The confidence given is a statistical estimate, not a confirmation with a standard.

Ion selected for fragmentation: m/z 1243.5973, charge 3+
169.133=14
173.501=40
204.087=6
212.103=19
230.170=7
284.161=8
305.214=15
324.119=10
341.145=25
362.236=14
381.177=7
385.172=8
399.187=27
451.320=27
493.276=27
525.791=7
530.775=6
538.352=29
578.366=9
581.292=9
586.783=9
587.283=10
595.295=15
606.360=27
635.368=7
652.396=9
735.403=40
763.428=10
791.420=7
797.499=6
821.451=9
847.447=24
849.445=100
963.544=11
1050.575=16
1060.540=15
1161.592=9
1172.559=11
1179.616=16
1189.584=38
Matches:
  [+304.2071]-GMLENPNEPVSDLSYFDC[+57.0215]IESVM[+15.9949]ENSK[+304.2071] [strong, 90%]
Modifications: a TMTpro tag on the N-terminus, carbamidomethylation on C18, oxidation on M23 and a TMTpro tag on K27; Calculated monoisotopic mass: 3727.7553 Da; Precursor mass error: +4.0 ppm; Matched intensity: 72%; Measured neutral mass: 3727.770 Da; Order not shown by the fragments: P6-N7, P9-E24
Interpreted peaks: 212.103 -> internal NP, 284.161 -> internal PVS, 305.214 -> whole tag, 341.145 -> internal ENP, 362.236 -> b1, 399.187 -> internal PVSD, 451.320 -> y1, 493.276 -> b2, 538.352 -> y2, 578.366 -> a3, 606.360 -> b3, 635.368 -> y3-NH3, 652.396 -> y3, 735.403 -> b4, 763.428 -> y4-H2O, 821.451 -> a5, 849.445 -> b5, 963.544 -> y6-CH4SO, 1050.575 -> y7-CH4SO, 1060.540 -> b7, 1161.592 -> a8, 1179.616 -> y8-CH4SO, 1189.584 -> b8

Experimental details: The sample under study is from Rattus norvegicus. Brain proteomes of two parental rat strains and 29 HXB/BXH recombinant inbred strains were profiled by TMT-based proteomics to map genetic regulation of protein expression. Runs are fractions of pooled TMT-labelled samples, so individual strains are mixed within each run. Experimental condition: material: whole brain. enzyme=trypsin. Peptides were fragmented with HCD and the spectra were recorded on Orbitrap Fusion.